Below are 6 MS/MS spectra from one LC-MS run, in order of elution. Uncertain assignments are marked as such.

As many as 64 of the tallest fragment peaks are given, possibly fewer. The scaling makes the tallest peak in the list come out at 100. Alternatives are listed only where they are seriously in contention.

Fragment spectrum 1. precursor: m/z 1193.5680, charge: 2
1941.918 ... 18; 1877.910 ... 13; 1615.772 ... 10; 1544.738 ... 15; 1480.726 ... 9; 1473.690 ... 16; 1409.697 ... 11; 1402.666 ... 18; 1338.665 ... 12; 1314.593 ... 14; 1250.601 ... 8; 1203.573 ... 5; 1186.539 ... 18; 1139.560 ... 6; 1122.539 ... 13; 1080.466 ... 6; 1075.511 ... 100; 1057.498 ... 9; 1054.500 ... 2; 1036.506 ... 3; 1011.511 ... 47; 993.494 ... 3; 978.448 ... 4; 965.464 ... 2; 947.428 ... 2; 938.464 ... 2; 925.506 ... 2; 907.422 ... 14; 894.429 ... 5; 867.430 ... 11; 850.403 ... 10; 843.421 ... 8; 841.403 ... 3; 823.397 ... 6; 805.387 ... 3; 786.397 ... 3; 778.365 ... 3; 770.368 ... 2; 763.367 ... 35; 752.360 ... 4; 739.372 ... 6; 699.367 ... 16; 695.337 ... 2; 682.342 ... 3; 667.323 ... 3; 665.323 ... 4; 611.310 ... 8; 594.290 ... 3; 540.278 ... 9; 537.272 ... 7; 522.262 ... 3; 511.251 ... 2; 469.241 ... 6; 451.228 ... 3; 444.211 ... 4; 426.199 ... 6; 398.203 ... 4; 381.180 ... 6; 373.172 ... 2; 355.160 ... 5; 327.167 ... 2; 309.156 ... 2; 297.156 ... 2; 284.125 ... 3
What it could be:
1. AAETAPAASAAAAQQPAGSPEGVM[+15.9949]SK at M+1 - 99%
Marked peaks:
1941.918 ... 18 [y21]; 1877.910 ... 13 [?]; 1615.772 ... 10 [y17]; 1544.738 ... 15 [y16]; 1480.726 ... 9 [?]; 1473.690 ... 16 [y15]; 1409.697 ... 11 [y15-CH4SO]; 1402.666 ... 18 [y14]; 1338.665 ... 12 [y14-CH4SO]; 1314.593 ... 14 [y13-NH3]; 1250.601 ... 8 [?]; 1203.573 ... 5 [y12]; 1186.539 ... 18 [y12-NH3]; 1139.560 ... 6 [?]; 1122.539 ... 13 [?]; 1080.466 ... 6 [?]; 1075.511 ... 100 [y11]; 1057.498 ... 9 [y23²⁺]; 1054.500 ... 2 [?]; 1036.506 ... 3 [b13-H2O]; 1011.511 ... 47 [y11-CH4SO]; 993.494 ... 3 [?]; 978.448 ... 4 [y10]; 965.464 ... 2 [b12-H2O]; 947.428 ... 2 [?]; 938.464 ... 2 [?]; 925.506 ... 2 [?]; 907.422 ... 14 [y9]; 894.429 ... 5 [b11-H2O]; 867.430 ... 11 [?]; 850.403 ... 10 [y8]; 843.421 ... 8 [y9-CH4SO]; 841.403 ... 3 [b10]; 823.397 ... 6 [b10-H2O]; 805.387 ... 3 [?]; 786.397 ... 3 [y8-CH4SO]; 778.365 ... 3 [?]; 770.368 ... 2 [b9]; 763.367 ... 35 [y7]; 752.360 ... 4 [b9-H2O]; 739.372 ... 6 [?]; 699.367 ... 16 [y7-CH4SO]; 695.337 ... 2 [?]; 682.342 ... 3 [?]; 667.323 ... 3 [?]; 665.323 ... 4 [b8-H2O]; 611.310 ... 8 [?]; 594.290 ... 3 [b7-H2O]; 540.278 ... 9 [?]; 537.272 ... 7 [y5]; 522.262 ... 3 [?]; 511.251 ... 2 [?]; 469.241 ... 6 [internal PAASAA]; 451.228 ... 3 [?]; 444.211 ... 4 [b5]; 426.199 ... 6 [b5-H2O]; 398.203 ... 4 [internal PAASA]; 381.180 ... 6 [y3]; 373.172 ... 2 [b4]; 355.160 ... 5 [b4-H2O]; 327.167 ... 2 [internal PAAS]; 309.156 ... 2 [?]; 297.156 ... 2 [internal QPA]; 284.125 ... 3 [internal PEG]

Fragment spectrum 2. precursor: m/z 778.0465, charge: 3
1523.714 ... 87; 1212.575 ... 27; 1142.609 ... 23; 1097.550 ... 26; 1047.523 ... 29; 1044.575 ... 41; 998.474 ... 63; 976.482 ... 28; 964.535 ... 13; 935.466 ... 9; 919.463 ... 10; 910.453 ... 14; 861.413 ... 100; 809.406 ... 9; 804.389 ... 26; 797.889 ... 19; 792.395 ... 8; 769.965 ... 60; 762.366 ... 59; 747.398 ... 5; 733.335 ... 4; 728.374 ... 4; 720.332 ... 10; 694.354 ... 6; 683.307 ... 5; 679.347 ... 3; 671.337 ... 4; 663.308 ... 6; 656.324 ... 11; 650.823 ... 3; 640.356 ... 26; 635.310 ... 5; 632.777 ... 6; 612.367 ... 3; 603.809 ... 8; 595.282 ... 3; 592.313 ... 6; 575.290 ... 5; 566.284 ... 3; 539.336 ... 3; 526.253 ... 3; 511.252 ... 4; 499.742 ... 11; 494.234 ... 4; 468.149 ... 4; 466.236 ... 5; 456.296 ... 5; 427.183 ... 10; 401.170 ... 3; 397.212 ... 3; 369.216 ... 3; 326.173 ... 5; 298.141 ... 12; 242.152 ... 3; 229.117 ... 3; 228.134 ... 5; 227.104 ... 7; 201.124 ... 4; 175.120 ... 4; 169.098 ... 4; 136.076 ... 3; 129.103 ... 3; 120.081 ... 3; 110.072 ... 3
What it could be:
1. APEVNLNAPDVDVHGPDW[+31.9898]NLK - 85%
Marked peaks:
1523.714 ... 87 [y13]; 1212.575 ... 27 [y10]; 1142.609 ... 23 [?]; 1097.550 ... 26 [y9]; 1047.523 ... 29 [?]; 1044.575 ... 41 [?]; 998.474 ... 63 [y8]; 976.482 ... 28 [?]; 964.535 ... 13 [?]; 935.466 ... 9 [?]; 919.463 ... 10 [?]; 910.453 ... 14 [?]; 861.413 ... 100 [y7]; 809.406 ... 9 [b8]; 804.389 ... 26 [y6]; 797.889 ... 19 [y14²⁺]; 792.395 ... 8 [b8-NH3]; 769.965 ... 60 [?]; 762.366 ... 59 [y13²⁺]; 747.398 ... 5 [?]; 733.335 ... 4 [?]; 728.374 ... 4 [?]; 720.332 ... 10 [?]; 694.354 ... 6 [?]; 683.307 ... 5 [?]; 679.347 ... 3 [?]; 671.337 ... 4 [?]; 663.308 ... 6 [?]; 656.324 ... 11 [y11²⁺]; 650.823 ... 3 [?]; 640.356 ... 26 [?]; 635.310 ... 5 [?]; 632.777 ... 6 [?]; 612.367 ... 3 [?]; 603.809 ... 8 [?]; 595.282 ... 3 [?]; 592.313 ... 6 [y4]; 575.290 ... 5 [y4-NH3]; 566.284 ... 3 [?]; 539.336 ... 3 [?]; 526.253 ... 3 [internal PDVDV]; 511.252 ... 4 [b5]; 499.742 ... 11 [y8²⁺]; 494.234 ... 4 [b5-NH3]; 468.149 ... 4 [?]; 466.236 ... 5 [?]; 456.296 ... 5 [?]; 427.183 ... 10 [internal PDVD]; 401.170 ... 3 [?]; 397.212 ... 3 [b4]; 369.216 ... 3 [a4]; 326.173 ... 5 [internal PEV]; 298.141 ... 12 [b3]; 242.152 ... 3 [?]; 229.117 ... 3 [internal EV]; 228.134 ... 5 [internal NL]; 227.104 ... 7 [internal PE]; 201.124 ... 4 [internal EV-CO]; 175.120 ... 4 [?]; 169.098 ... 4 [b2]; 136.076 ... 3 [?]; 129.103 ... 3 [y1-H2O]; 120.081 ... 3 [?]; 110.072 ... 3 [imm. H]

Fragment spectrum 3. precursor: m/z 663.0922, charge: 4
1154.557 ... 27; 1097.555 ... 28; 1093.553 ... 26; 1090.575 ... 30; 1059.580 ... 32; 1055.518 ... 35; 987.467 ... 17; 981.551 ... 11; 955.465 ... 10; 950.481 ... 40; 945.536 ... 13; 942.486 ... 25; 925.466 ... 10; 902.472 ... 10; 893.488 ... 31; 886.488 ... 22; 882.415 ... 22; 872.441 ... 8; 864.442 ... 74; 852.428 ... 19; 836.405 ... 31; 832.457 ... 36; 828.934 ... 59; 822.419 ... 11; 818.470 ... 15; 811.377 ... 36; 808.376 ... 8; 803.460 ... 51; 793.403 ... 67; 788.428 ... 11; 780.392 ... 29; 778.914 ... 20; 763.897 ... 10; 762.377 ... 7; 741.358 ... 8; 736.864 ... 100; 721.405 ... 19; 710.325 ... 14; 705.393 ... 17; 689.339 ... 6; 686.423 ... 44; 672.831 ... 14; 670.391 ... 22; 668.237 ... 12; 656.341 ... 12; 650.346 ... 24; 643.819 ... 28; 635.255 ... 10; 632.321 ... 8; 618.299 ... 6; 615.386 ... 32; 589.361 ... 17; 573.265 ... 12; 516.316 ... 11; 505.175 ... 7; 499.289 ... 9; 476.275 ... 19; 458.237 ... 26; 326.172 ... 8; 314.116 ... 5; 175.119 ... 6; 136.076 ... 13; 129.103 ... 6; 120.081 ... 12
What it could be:
1. KKGYEVIYM[+15.9949]TDPIDEYAVQQLK at M+2 - 90%
Marked peaks:
1154.557 ... 27 [?]; 1097.555 ... 28 [?]; 1093.553 ... 26 [y9]; 1090.575 ... 30 [?]; 1059.580 ... 32 [?]; 1055.518 ... 35 [?]; 987.467 ... 17 [?]; 981.551 ... 11 [b8]; 955.465 ... 10 [?]; 950.481 ... 40 [?]; 945.536 ... 13 [?]; 942.486 ... 25 [?]; 925.466 ... 10 [?]; 902.472 ... 10 [?]; 893.488 ... 31 [?]; 886.488 ... 22 [?]; 882.415 ... 22 [?]; 872.441 ... 8 [?]; 864.442 ... 74 [?]; 852.428 ... 19 [?]; 836.405 ... 31 [?]; 832.457 ... 36 [y7-NH3]; 828.934 ... 59 [?]; 822.419 ... 11 [?]; 818.470 ... 15 [b7]; 811.377 ... 36 [?]; 808.376 ... 8 [?]; 803.460 ... 51 [?]; 793.403 ... 67 [?]; 788.428 ... 11 [?]; 780.392 ... 29 [?]; 778.914 ... 20 [?]; 763.897 ... 10 [?]; 762.377 ... 7 [?]; 741.358 ... 8 [?]; 736.864 ... 100 [?]; 721.405 ... 19 [?]; 710.325 ... 14 [?]; 705.393 ... 17 [b6]; 689.339 ... 6 [?]; 686.423 ... 44 [y6]; 672.831 ... 14 [b11²⁺]; 670.391 ... 22 [?]; 668.237 ... 12 [?]; 656.341 ... 12 [?]; 650.346 ... 24 [?]; 643.819 ... 28 [?]; 635.255 ... 10 [?]; 632.321 ... 8 [?]; 618.299 ... 6 [?]; 615.386 ... 32 [y5]; 589.361 ... 17 [?]; 573.265 ... 12 [?]; 516.316 ... 11 [y4]; 505.175 ... 7 [?]; 499.289 ... 9 [y4-NH3]; 476.275 ... 19 [?]; 458.237 ... 26 [?]; 326.172 ... 8 [?]; 314.116 ... 5 [?]; 175.119 ... 6 [?]; 136.076 ... 13 [imm. Y]; 129.103 ... 6 [b2²⁺]; 120.081 ... 12 [?]

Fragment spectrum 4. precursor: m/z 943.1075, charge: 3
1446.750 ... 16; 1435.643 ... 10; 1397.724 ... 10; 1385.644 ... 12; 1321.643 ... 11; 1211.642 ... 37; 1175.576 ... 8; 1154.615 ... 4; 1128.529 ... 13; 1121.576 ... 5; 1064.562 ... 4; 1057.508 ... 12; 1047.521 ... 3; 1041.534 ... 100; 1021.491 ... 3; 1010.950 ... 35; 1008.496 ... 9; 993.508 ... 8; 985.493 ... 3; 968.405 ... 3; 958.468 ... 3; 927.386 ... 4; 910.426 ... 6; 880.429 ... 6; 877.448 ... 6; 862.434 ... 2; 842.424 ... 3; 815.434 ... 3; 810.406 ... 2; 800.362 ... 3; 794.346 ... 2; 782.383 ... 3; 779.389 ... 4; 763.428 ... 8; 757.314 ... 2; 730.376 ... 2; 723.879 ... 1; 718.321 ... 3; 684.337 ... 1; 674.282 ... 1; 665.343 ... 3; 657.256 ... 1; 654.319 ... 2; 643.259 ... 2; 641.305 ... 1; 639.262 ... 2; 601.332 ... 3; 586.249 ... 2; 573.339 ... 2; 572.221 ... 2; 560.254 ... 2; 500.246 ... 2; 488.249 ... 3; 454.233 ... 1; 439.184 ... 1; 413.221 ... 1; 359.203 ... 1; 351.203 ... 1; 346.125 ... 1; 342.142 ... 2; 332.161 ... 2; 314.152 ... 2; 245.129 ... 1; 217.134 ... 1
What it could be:
1. TEDM[+15.9949]PFNEEGITPDLIMNPHAVPSR at M+1 - 50%
2. TEDM[+15.9949]PFN[+0.9840]EEGITPDLIMNPHAVPSR - 25%
3. TEDMP[+15.9949]FNEEGITPDLIMNPHAVPSR at M+1 - 10%
Marked peaks (first sequence):
1446.750 ... 16 [y13]; 1435.643 ... 10 [?]; 1397.724 ... 10 [?]; 1385.644 ... 12 [?]; 1321.643 ... 11 [?]; 1211.642 ... 37 [?]; 1175.576 ... 8 [?]; 1154.615 ... 4 [?]; 1128.529 ... 13 [?]; 1121.576 ... 5 [y10]; 1064.562 ... 4 [?]; 1057.508 ... 12 [?]; 1047.521 ... 3 [?]; 1041.534 ... 100 [?]; 1021.491 ... 3 [?]; 1010.950 ... 35 [?]; 1008.496 ... 9 [y9]; 993.508 ... 8 [?]; 985.493 ... 3 [?]; 968.405 ... 3 [?]; 958.468 ... 3 [?]; 927.386 ... 4 [?]; 910.426 ... 6 [?]; 880.429 ... 6 [?]; 877.448 ... 6 [y8]; 862.434 ... 2 [?]; 842.424 ... 3 [?]; 815.434 ... 3 [?]; 810.406 ... 2 [?]; 800.362 ... 3 [?]; 794.346 ... 2 [?]; 782.383 ... 3 [?]; 779.389 ... 4 [?]; 763.428 ... 8 [y7]; 757.314 ... 2 [?]; 730.376 ... 2 [?]; 723.879 ... 1 [y13²⁺]; 718.321 ... 3 [?]; 684.337 ... 1 [?]; 674.282 ... 1 [?]; 665.343 ... 3 [?]; 657.256 ... 1 [?]; 654.319 ... 2 [?]; 643.259 ... 2 [?]; 641.305 ... 1 [?]; 639.262 ... 2 [?]; 601.332 ... 3 [?]; 586.249 ... 2 [?]; 573.339 ... 2 [?]; 572.221 ... 2 [?]; 560.254 ... 2 [?]; 500.246 ... 2 [?]; 488.249 ... 3 [?]; 454.233 ... 1 [?]; 439.184 ... 1 [?]; 413.221 ... 1 [?]; 359.203 ... 1 [y3]; 351.203 ... 1 [?]; 346.125 ... 1 [b3]; 342.142 ... 2 [?]; 332.161 ... 2 [?]; 314.152 ... 2 [?]; 245.129 ... 1 [y2-NH3]; 217.134 ... 1 [?]

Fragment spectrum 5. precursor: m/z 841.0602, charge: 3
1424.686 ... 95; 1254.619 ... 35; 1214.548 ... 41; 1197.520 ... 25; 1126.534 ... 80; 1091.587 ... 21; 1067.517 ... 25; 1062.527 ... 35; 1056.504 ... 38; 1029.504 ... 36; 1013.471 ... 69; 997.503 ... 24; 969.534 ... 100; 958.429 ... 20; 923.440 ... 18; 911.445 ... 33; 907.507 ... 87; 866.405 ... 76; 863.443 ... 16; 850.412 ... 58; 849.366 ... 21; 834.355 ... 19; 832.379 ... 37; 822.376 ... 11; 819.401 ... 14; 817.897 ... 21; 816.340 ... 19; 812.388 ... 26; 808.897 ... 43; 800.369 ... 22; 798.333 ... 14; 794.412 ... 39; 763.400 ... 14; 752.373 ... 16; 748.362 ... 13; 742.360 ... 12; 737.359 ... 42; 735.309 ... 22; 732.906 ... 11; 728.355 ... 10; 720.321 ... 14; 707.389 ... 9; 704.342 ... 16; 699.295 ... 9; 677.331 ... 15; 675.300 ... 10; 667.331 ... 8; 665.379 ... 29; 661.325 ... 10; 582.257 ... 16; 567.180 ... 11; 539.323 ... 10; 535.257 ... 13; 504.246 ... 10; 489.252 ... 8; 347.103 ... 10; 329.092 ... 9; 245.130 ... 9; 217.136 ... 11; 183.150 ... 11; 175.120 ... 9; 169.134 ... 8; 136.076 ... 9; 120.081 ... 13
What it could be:
1. IMPFSTAC[+57.0215]STPLSNFEANQNYK at M+1 - 90%
Marked peaks:
1424.686 ... 95 [y12]; 1254.619 ... 35 [?]; 1214.548 ... 41 [y10]; 1197.520 ... 25 [y10-NH3]; 1126.534 ... 80 [?]; 1091.587 ... 21 [?]; 1067.517 ... 25 [?]; 1062.527 ... 35 [?]; 1056.504 ... 38 [?]; 1029.504 ... 36 [?]; 1013.471 ... 69 [y8]; 997.503 ... 24 [?]; 969.534 ... 100 [?]; 958.429 ... 20 [?]; 923.440 ... 18 [?]; 911.445 ... 33 [?]; 907.507 ... 87 [?]; 866.405 ... 76 [y7]; 863.443 ... 16 [?]; 850.412 ... 58 [?]; 849.366 ... 21 [y7-NH3]; 834.355 ... 19 [?]; 832.379 ... 37 [?]; 822.376 ... 11 [?]; 819.401 ... 14 [?]; 817.897 ... 21 [?]; 816.340 ... 19 [?]; 812.388 ... 26 [?]; 808.897 ... 43 [?]; 800.369 ... 22 [?]; 798.333 ... 14 [?]; 794.412 ... 39 [?]; 763.400 ... 14 [?]; 752.373 ... 16 [?]; 748.362 ... 13 [b7]; 742.360 ... 12 [?]; 737.359 ... 42 [y6]; 735.309 ... 22 [?]; 732.906 ... 11 [?]; 728.355 ... 10 [?]; 720.321 ... 14 [y6-NH3]; 707.389 ... 9 [?]; 704.342 ... 16 [y12-NH3²⁺]; 699.295 ... 9 [?]; 677.331 ... 15 [b6]; 675.300 ... 10 [?]; 667.331 ... 8 [?]; 665.379 ... 29 [?]; 661.325 ... 10 [?]; 582.257 ... 16 [?]; 567.180 ... 11 [?]; 539.323 ... 10 [?]; 535.257 ... 13 [y4-NH3]; 504.246 ... 10 [internal PFSTA]; 489.252 ... 8 [b4]; 347.103 ... 10 [?]; 329.092 ... 9 [?]; 245.130 ... 9 [b2]; 217.136 ... 11 [a2]; 183.150 ... 11 [?]; 175.120 ... 9 [?]; 169.134 ... 8 [?]; 136.076 ... 9 [imm. Y]; 120.081 ... 13 [imm. F]

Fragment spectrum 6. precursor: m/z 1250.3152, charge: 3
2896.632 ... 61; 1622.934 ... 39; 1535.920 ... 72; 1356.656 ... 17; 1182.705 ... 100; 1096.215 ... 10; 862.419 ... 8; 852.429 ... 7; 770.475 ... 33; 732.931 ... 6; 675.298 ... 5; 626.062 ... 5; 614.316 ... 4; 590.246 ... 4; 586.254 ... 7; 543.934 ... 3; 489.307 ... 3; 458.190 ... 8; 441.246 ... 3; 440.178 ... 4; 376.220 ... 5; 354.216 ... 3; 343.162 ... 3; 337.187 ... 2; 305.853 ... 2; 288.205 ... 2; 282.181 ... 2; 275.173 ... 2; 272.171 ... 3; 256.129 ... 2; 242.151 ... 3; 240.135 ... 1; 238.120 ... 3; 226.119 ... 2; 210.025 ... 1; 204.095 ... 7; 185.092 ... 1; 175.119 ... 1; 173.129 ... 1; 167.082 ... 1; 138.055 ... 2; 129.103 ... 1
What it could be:
1. VTPSASDQTFSSIQFAEEAQSPQKPTTLPALLTAGK at M+2 - 55%
Marked peaks:
2896.632 ... 61 [?]; 1622.934 ... 39 [y16]; 1535.920 ... 72 [y15]; 1356.656 ... 17 [?]; 1182.705 ... 100 [y12]; 1096.215 ... 10 [?]; 862.419 ... 8 [?]; 852.429 ... 7 [?]; 770.475 ... 33 [y8]; 732.931 ... 6 [?]; 675.298 ... 5 [?]; 626.062 ... 5 [?]; 614.316 ... 4 [?]; 590.246 ... 4 [?]; 586.254 ... 7 [?]; 543.934 ... 3 [?]; 489.307 ... 3 [y5]; 458.190 ... 8 [internal EEAQ]; 441.246 ... 3 [internal SPQK]; 440.178 ... 4 [?]; 376.220 ... 5 [y4]; 354.216 ... 3 [internal PQK]; 343.162 ... 3 [internal PSAS]; 337.187 ... 2 [?]; 305.853 ... 2 [?]; 288.205 ... 2 [?]; 282.181 ... 2 [internal LPA]; 275.173 ... 2 [y3]; 272.171 ... 3 [?]; 256.129 ... 2 [internal PSA]; 242.151 ... 3 [internal IQ]; 240.135 ... 1 [?]; 238.120 ... 3 [internal PSA-H2O]; 226.119 ... 2 [internal PQ]; 210.025 ... 1 [?]; 204.095 ... 7 [?]; 185.092 ... 1 [internal PS]; 175.119 ... 1 [?]; 173.129 ... 1 [a2]; 167.082 ... 1 [internal PS-H2O]; 138.055 ... 2 [?]; 129.103 ... 1 [y1-H2O]

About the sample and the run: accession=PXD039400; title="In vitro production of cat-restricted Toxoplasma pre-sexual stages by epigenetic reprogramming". The study's record names Homo sapiens and Toxoplasma gondii RH. Sample conditions: strain: RH AP2XII-1 mAID / AP2XI-2 mAID; material: infected human foreskin fibroblast cells; genotype: AP2XII-1 and AP2XI-2 conditional double knockdown (auxin-inducible degron); treatment: indole-3-acetic acid (AP2 depletion); time: 48 h; medium: DMEM with 10% fetal bovine serum. The protease here was trypsin. The instrument used was Q Exactive HF.